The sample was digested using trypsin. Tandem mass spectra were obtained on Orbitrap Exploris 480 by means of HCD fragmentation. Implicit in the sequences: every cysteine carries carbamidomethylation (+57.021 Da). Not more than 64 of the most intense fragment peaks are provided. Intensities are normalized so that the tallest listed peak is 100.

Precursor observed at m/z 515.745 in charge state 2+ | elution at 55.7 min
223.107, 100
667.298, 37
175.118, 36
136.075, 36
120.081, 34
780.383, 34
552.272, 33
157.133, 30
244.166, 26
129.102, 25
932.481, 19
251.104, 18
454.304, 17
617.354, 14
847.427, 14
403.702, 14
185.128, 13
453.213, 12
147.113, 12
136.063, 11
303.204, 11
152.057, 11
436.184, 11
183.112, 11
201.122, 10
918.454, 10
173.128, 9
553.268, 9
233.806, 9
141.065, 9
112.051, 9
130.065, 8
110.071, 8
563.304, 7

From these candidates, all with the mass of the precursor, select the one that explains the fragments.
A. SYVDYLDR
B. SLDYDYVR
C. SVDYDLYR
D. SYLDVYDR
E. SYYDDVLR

D = SYLDVYDR.

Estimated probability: 99%
Fragment ions:
mz,ion
223.107,a2
667.298,y5
175.118,y1
136.075,imm(Y)
780.383,y6
552.272,y4
251.104,b2
453.213,y3
436.184,y3-NH3